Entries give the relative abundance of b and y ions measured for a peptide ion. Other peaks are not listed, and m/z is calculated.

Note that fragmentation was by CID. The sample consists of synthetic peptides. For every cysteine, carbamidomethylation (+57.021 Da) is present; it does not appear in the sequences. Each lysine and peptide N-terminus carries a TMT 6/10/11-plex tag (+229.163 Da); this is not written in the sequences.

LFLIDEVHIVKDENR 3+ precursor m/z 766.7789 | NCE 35
    moz: 716.491 ab: 999 assignment: b4+
    moz: 734.409 ab: 330 assignment: y10++
    moz: 941.066 ab: 290 assignment: b12++
    moz: 831.518 ab: 180 assignment: b5+
    moz: 669.888 ab: 150 assignment: y9++
    moz: 1005.587 ab: 150 assignment: b13++
    moz: 1062.609 ab: 150 assignment: b14++
    moz: 418.204 ab: 140 assignment: y3+
    moz: 960.560 ab: 100 assignment: b6+
    moz: 343.254 ab: 90 assignment: b1+
    moz: 598.847 ab: 90 assignment: b8++
    moz: 620.354 ab: 90 assignment: y8++
    moz: 905.007 ab: 90 assignment: y13++
    moz: 978.541 ab: 80 assignment: y14++
    moz: 989.558 ab: 80 assignment: y6+
    moz: 1059.629 ab: 80 assignment: b7+
    moz: 603.407 ab: 70 assignment: b3+
    moz: 848.465 ab: 60 assignment: y12++
    moz: 289.162 ab: 50 assignment: y2+
    moz: 791.923 ab: 50 assignment: y11++
    moz: 490.323 ab: 40 assignment: b2+
    moz: 1102.642 ab: 40 assignment: y7+
    moz: 551.825 ab: 30 assignment: y7++
    moz: 655.390 ab: 30 assignment: b9++
    moz: 890.489 ab: 30 assignment: y5+
    moz: 533.231 ab: 20 assignment: y4+
    moz: 1239.701 ab: 20 assignment: y8+
    moz: 1309.772 ab: 20 assignment: b9+
    moz: 495.283 ab: 10 assignment: y6++
    moz: 883.553 ab: 10 assignment: b11++
    moz: 1196.688 ab: 10 assignment: b8+

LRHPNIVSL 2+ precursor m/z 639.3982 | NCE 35
    moz: 530.335 ab: 999 assignment: b7++
    moz: 480.801 ab: 509 assignment: b6++
    moz: 424.259 ab: 490 assignment: b5++
    moz: 573.851 ab: 400 assignment: b8++
    moz: 499.355 ab: 110 assignment: b2+
    moz: 935.542 ab: 30 assignment: y8+
    moz: 960.594 ab: 30 assignment: b6+
    moz: 343.254 ab: 20 assignment: b1+
    moz: 779.441 ab: 20 assignment: y7+
    moz: 847.510 ab: 20 assignment: b5+
    moz: 1059.662 ab: 20 assignment: b7+
    moz: 219.134 ab: 10 assignment: y2+
    moz: 318.202 ab: 10 assignment: y3+

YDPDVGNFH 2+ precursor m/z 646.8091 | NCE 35
    moz: 508.260 ab: 999 assignment: b2+
    moz: 720.340 ab: 779 assignment: b4+
    moz: 573.278 ab: 639 assignment: y5+
    moz: 785.358 ab: 629 assignment: y7+
    moz: 1137.541 ab: 460 assignment: b8+
    moz: 990.473 ab: 220 assignment: b7+
    moz: 819.409 ab: 130 assignment: b5+
    moz: 474.210 ab: 120 assignment: y4+
    moz: 303.145 ab: 80 assignment: y2+
    moz: 876.430 ab: 60 assignment: b6+
    moz: 393.234 ab: 30 assignment: b1+
    moz: 417.188 ab: 20 assignment: y3+
    moz: 900.385 ab: 10 assignment: y8+

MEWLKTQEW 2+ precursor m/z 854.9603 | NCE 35
    moz: 752.915 ab: 999 assignment: b8++
    moz: 688.394 ab: 619 assignment: b7++
    moz: 490.253 ab: 270 assignment: b2+
    moz: 573.841 ab: 270 assignment: b5++
    moz: 1219.667 ab: 270 assignment: y7+
    moz: 920.504 ab: 210 assignment: y5+
    moz: 676.333 ab: 170 assignment: b3+
    moz: 789.417 ab: 170 assignment: b4+
    moz: 1033.588 ab: 160 assignment: y6+
    moz: 674.859 ab: 150 assignment: y8++
    moz: 1348.710 ab: 140 assignment: y8+
    moz: 624.365 ab: 110 assignment: b6++
    moz: 361.211 ab: 90 assignment: b1+
    moz: 1146.675 ab: 80 assignment: b5+
    moz: 462.198 ab: 60 assignment: y3+
    moz: 610.337 ab: 50 assignment: y7++
    moz: 1247.722 ab: 30 assignment: b6+
    moz: 1375.781 ab: 20 assignment: b7+
    moz: 563.246 ab: 10 assignment: y4+

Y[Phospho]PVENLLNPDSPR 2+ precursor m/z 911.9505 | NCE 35
    moz: 1252.618 ab: 999 assignment: b8+
    moz: 1350.701 ab: 839 assignment: y12+
    moz: 1464.697 ab: 779 assignment: b10+
    moz: 359.204 ab: 739 assignment: y3+
    moz: 571.283 ab: 709 assignment: y5+
    moz: 473.200 ab: 549 assignment: b1+
    moz: 1025.491 ab: 519 assignment: b6+
    moz: 1253.648 ab: 500 assignment: y11+
    moz: 798.410 ab: 480 assignment: y7+
    moz: 1138.575 ab: 430 assignment: b7+
    moz: 685.326 ab: 370 assignment: y6+
    moz: 669.321 ab: 140 assignment: b3+
    moz: 1154.580 ab: 140 assignment: y10+
    moz: 474.231 ab: 90 assignment: y4+
    moz: 1648.782 ab: 50 assignment: b12+
    moz: 272.172 ab: 40 assignment: y2+
    moz: 343.167 ab: 40 assignment: y6++
    moz: 570.253 ab: 40 assignment: b2+
    moz: 675.854 ab: 40 assignment: y12++
    moz: 1551.729 ab: 40 assignment: b11+
    moz: 456.251 ab: 30 assignment: y8++
    moz: 513.272 ab: 30 assignment: y9++
    moz: 1349.670 ab: 30 assignment: b9+

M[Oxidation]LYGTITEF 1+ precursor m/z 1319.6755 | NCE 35
    moz: 1154.596 ab: 999 assignment: b8+
    moz: 924.506 ab: 599 assignment: b6+
    moz: 1025.554 ab: 360 assignment: b7+
    moz: 811.422 ab: 330 assignment: b5+
    moz: 653.353 ab: 190 assignment: b3+
    moz: 710.374 ab: 90 assignment: b4+
    moz: 943.477 ab: 80 assignment: y8+
    moz: 490.290 ab: 70 assignment: b2+
    moz: 377.206 ab: 20 assignment: b1+
    moz: 830.393 ab: 20 assignment: y7+

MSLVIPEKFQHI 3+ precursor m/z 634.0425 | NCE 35
    moz: 816.483 ab: 999 assignment: b10++
    moz: 564.324 ab: 480 assignment: y7++
    moz: 773.479 ab: 360 assignment: b5+
    moz: 660.395 ab: 340 assignment: b4+
    moz: 752.454 ab: 210 assignment: b9++
    moz: 678.920 ab: 160 assignment: b8++
    moz: 269.161 ab: 110 assignment: y2+
    moz: 1127.641 ab: 100 assignment: y7+
    moz: 561.327 ab: 80 assignment: b3+
    moz: 451.276 ab: 60 assignment: y5++
    moz: 620.866 ab: 50 assignment: y8++
    moz: 885.013 ab: 50 assignment: b11++
    moz: 544.288 ab: 30 assignment: y4+
    moz: 999.575 ab: 30 assignment: b7+
    moz: 770.458 ab: 20 assignment: y11++
    moz: 901.546 ab: 20 assignment: y5+
    moz: 361.211 ab: 10 assignment: b1+
    moz: 448.243 ab: 10 assignment: b2+

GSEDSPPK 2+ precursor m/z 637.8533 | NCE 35
    moz: 618.293 ab: 999 assignment: b4+
    moz: 657.413 ab: 689 assignment: y4+
    moz: 570.381 ab: 220 assignment: y3+
    moz: 473.328 ab: 180 assignment: y2+
    moz: 705.325 ab: 180 assignment: b5+
    moz: 503.266 ab: 140 assignment: b3+
    moz: 376.276 ab: 130 assignment: y1+
    moz: 772.440 ab: 60 assignment: y5+
    moz: 899.431 ab: 50 assignment: b7+
    moz: 802.378 ab: 30 assignment: b6+
    moz: 901.483 ab: 30 assignment: y6+
    moz: 374.224 ab: 20 assignment: b2+
    moz: 386.724 ab: 20 assignment: y5++
    moz: 451.245 ab: 20 assignment: y6++
    moz: 494.761 ab: 10 assignment: y7++
    moz: 988.515 ab: 10 assignment: y7+

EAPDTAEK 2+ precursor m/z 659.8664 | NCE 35
    moz: 642.330 ab: 999 assignment: b4+
    moz: 889.483 ab: 719 assignment: y6+
    moz: 677.403 ab: 699 assignment: y4+
    moz: 359.213 ab: 470 assignment: b1+
    moz: 430.250 ab: 370 assignment: b2+
    moz: 960.520 ab: 310 assignment: y7+
    moz: 376.276 ab: 300 assignment: y1+
    moz: 943.457 ab: 240 assignment: b7+
    moz: 576.355 ab: 110 assignment: y3+
    moz: 505.318 ab: 90 assignment: y2+
    moz: 743.377 ab: 70 assignment: b5+
    moz: 792.430 ab: 50 assignment: y5+
    moz: 814.414 ab: 50 assignment: b6+
    moz: 445.245 ab: 30 assignment: y6++
    moz: 527.303 ab: 20 assignment: b3+
    moz: 339.205 ab: 10 assignment: y4++
    moz: 480.764 ab: 10 assignment: y7++

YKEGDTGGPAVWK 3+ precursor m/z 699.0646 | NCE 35
    moz: 526.295 ab: 999 assignment: b5++
    moz: 562.355 ab: 430 assignment: y2+
    moz: 717.885 ab: 390 assignment: b10++
    moz: 767.419 ab: 290 assignment: b11++
    moz: 1044.604 ab: 260 assignment: y8+
    moz: 633.840 ab: 180 assignment: b8++
    moz: 661.423 ab: 140 assignment: y3+
    moz: 376.276 ab: 120 assignment: y1+
    moz: 682.367 ab: 110 assignment: b9++
    moz: 829.513 ab: 100 assignment: y5+
    moz: 440.271 ab: 90 assignment: b3++
    moz: 576.819 ab: 90 assignment: b6++
    moz: 605.329 ab: 90 assignment: b7++
    moz: 732.461 ab: 50 assignment: y4+
    moz: 886.535 ab: 50 assignment: y6+
    moz: 943.556 ab: 40 assignment: y7+
    moz: 1051.582 ab: 40 assignment: b5+
    moz: 1266.673 ab: 40 assignment: b8+
    moz: 851.980 ab: 30 assignment: y12++
    moz: 1216.652 ab: 30 assignment: y10+
    moz: 468.781 ab: 20 assignment: b4++
    moz: 860.459 ab: 20 assignment: b12++
    moz: 393.234 ab: 10 assignment: b1+
    moz: 415.260 ab: 10 assignment: y5++
    moz: 879.534 ab: 10 assignment: b3+
    moz: 1209.652 ab: 10 assignment: b7+
    moz: 1533.831 ab: 10 assignment: b11+

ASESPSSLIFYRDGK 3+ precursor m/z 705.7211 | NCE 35
    moz: 841.933 ab: 999 assignment: b13++
    moz: 799.941 ab: 840 assignment: y12++
    moz: 907.978 ab: 772 assignment: y14++
    moz: 433.297 ab: 726 assignment: y2+
    moz: 604.314 ab: 409 assignment: b4+
    moz: 517.282 ab: 340 assignment: b3+
    moz: 548.324 ab: 340 assignment: y3+
    moz: 756.425 ab: 340 assignment: y11++
    moz: 988.515 ab: 250 assignment: b8+
    moz: 434.248 ab: 204 assignment: y5++
    moz: 784.420 ab: 204 assignment: b12++
    moz: 875.431 ab: 204 assignment: b7+
    moz: 376.276 ab: 182 assignment: y1+
    moz: 1014.557 ab: 159 assignment: y6+
    moz: 1101.599 ab: 159 assignment: b9+
    moz: 301.207 ab: 114 assignment: b1+
    moz: 664.382 ab: 114 assignment: y9++
    moz: 864.462 ab: 114 assignment: y13++
    moz: 870.444 ab: 114 assignment: b14++
    moz: 388.239 ab: 91 assignment: b2+
    moz: 507.782 ab: 91 assignment: y6++
    moz: 620.866 ab: 91 assignment: y8++
    moz: 788.399 ab: 68 assignment: b6+
    moz: 867.489 ab: 68 assignment: y5+
    moz: 1127.641 ab: 45 assignment: y7+
    moz: 1248.667 ab: 45 assignment: b10+
    moz: 564.324 ab: 23 assignment: y7++
    moz: 1511.842 ab: 23 assignment: y11+

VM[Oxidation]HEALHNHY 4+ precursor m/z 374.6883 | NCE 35
    moz: 355.190 ab: 999 assignment: b7+++
    moz: 438.891 ab: 526 assignment: b9+++
    moz: 433.183 ab: 421 assignment: y3+
    moz: 407.210 ab: 263 assignment: b5++
    moz: 182.081 ab: 210 assignment: y1+
    moz: 329.239 ab: 210 assignment: b1+
    moz: 442.206 ab: 210 assignment: y7++
    moz: 589.303 ab: 210 assignment: b8++
    moz: 307.170 ab: 158 assignment: b3++
    moz: 510.736 ab: 158 assignment: y8++
    moz: 285.625 ab: 105 assignment: y4++
    moz: 340.826 ab: 105 assignment: y8+++
    moz: 463.752 ab: 105 assignment: b6++
    moz: 476.274 ab: 53 assignment: b2+